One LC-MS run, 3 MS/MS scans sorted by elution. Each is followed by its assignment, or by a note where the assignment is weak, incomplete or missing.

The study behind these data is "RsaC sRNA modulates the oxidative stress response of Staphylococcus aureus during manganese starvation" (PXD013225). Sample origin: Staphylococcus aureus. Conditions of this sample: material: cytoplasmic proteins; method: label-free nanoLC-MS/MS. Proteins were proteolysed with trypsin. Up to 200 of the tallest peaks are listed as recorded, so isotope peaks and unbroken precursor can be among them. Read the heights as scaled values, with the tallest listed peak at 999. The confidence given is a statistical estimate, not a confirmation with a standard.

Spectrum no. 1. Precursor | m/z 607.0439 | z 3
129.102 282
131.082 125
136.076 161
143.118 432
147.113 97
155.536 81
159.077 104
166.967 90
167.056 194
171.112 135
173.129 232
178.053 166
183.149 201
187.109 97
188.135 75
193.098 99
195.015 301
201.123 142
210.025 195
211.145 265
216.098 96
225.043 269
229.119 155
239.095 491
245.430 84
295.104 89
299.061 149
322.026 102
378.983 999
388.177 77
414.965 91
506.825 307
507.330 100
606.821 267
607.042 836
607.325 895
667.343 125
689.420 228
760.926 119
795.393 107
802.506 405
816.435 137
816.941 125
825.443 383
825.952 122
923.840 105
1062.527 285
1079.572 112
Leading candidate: none found

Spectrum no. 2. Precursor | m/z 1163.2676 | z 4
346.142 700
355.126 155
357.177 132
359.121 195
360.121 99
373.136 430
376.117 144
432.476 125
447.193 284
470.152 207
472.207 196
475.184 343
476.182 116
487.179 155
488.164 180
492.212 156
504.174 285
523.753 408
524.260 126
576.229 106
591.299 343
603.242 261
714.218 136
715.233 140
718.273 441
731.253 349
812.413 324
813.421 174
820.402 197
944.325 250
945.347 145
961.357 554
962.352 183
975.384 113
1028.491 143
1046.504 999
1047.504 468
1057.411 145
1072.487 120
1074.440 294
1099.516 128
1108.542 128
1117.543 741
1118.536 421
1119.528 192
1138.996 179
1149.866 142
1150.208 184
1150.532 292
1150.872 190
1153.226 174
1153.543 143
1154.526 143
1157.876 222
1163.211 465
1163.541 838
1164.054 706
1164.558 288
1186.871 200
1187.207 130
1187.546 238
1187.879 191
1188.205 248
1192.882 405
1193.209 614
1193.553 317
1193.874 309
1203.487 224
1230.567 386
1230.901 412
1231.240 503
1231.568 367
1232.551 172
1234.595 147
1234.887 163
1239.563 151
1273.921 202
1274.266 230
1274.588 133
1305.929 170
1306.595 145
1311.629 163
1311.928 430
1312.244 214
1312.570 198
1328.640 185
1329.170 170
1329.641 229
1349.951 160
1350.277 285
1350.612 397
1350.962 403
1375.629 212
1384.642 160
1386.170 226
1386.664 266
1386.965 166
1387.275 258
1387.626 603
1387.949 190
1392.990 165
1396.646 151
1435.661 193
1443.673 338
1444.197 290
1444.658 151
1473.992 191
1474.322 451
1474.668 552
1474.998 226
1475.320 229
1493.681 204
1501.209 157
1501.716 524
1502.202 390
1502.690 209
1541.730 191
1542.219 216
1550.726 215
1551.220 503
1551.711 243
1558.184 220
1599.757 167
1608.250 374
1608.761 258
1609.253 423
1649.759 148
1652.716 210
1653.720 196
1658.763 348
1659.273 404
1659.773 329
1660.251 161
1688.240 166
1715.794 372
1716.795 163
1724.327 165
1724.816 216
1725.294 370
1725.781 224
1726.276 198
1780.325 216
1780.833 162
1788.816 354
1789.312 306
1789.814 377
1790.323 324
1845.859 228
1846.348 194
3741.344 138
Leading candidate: none found

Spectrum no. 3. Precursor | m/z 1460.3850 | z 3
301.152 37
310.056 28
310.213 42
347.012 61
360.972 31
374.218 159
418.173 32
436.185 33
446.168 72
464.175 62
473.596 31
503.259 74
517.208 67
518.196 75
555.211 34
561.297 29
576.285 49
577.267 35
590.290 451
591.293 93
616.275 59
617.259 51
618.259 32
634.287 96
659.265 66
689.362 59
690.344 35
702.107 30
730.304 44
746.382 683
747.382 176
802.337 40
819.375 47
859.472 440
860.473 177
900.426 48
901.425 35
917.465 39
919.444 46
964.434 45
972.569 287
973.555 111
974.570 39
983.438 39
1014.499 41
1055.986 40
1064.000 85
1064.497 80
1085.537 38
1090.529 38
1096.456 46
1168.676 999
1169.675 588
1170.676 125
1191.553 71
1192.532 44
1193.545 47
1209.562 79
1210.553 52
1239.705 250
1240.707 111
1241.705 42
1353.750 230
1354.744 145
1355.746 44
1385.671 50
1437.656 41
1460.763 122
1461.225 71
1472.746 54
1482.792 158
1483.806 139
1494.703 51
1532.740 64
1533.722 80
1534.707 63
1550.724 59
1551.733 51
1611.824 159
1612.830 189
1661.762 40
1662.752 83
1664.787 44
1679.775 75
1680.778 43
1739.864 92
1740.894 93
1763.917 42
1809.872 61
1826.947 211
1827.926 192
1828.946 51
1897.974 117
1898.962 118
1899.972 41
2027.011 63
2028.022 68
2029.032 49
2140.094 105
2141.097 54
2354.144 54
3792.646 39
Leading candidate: no reliable match